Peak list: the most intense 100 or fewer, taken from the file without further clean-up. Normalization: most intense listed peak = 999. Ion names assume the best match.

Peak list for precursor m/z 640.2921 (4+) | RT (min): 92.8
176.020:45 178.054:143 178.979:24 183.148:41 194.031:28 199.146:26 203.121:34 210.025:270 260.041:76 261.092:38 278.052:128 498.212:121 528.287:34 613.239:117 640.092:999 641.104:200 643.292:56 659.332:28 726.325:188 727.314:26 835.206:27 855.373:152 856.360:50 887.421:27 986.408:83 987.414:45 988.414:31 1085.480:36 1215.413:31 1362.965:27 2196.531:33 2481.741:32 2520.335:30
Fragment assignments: 498.21 [y3 +C[Carbamidomethyl]YR], 613.24 [y4 +D], 726.33 [y5 +L], 855.37 [y6 +E], 986.41 [y7 +M], 1085.48 [y8 +V], 643.29 [b5], 987.41 [y7 M+1], 988.41 [y7 M+2]
Sequence: YARDHC[Carbamidomethyl]M[Oxidation]AGKGPIVMELDC[Carbamidomethyl]YR
Est. probability: 90%
Modifications: carbamidomethylation on C6, oxidation on M7 and carbamidomethylation on C19; Elemental formula: C107H168N32O33S4; Monoisotopic mass: 2557.1334 Da; Cleavages seen: 7 of 20; Species: Leishmania tarentolae; Measured neutral mass: 2557.139 Da; Stretches of unproven order: Y1-H5, C6-I13, C19-R21

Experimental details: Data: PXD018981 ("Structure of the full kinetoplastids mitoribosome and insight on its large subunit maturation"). The study covers Leishmania tarentolae and Trypanosoma cruzi cruzi. enzyme=trypsin. Spectra were acquired on Q Exactive.